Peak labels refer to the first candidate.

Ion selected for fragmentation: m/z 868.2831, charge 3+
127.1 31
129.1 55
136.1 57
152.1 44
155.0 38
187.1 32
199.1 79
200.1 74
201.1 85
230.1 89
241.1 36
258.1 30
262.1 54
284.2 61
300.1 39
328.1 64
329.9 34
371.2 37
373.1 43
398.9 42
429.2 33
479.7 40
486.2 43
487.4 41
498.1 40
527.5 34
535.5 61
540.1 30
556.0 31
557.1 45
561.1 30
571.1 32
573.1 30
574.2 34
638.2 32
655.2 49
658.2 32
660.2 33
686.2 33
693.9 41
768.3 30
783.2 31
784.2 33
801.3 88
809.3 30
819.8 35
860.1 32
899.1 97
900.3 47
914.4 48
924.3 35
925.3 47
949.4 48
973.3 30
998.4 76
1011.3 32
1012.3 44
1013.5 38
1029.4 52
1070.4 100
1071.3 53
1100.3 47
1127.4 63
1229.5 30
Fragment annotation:
258.1 → b2
373.1 → b3
187.1 → b3 2+
540.1 → b4
655.2 → b5
328.1 → b5 2+
784.2 → b6
899.1 → b7
1012.3 → b8
1127.4 → b9
686.2 → b6-H3PO4
801.3 → b7-H3PO4
1029.4 → b9-H3PO4
230.1 → a2
900.3 → b7 isotope
Candidates, best first: {"KEDS(ph)DEDLDAESDS(ph)DGEDGDTQA": "45%", "KEDS(ph)DEDLDAES(ph)DSDGEDGDTQA": "40%"}
These differ only in where the modification sits.
Organism: Mus musculus | Precursor neutral mass: 2601.827 Da

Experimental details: The sample was taken from Mus musculus. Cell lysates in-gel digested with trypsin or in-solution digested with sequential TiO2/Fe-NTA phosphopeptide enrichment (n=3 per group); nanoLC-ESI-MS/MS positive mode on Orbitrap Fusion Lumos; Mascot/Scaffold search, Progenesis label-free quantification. Sample details: material: endothelial cells; extract: phosphopeptide enrichment, TiO2. Data acquired on Orbitrap Fusion Lumos. The fragment scans are low resolution (about ±0.5 m/z).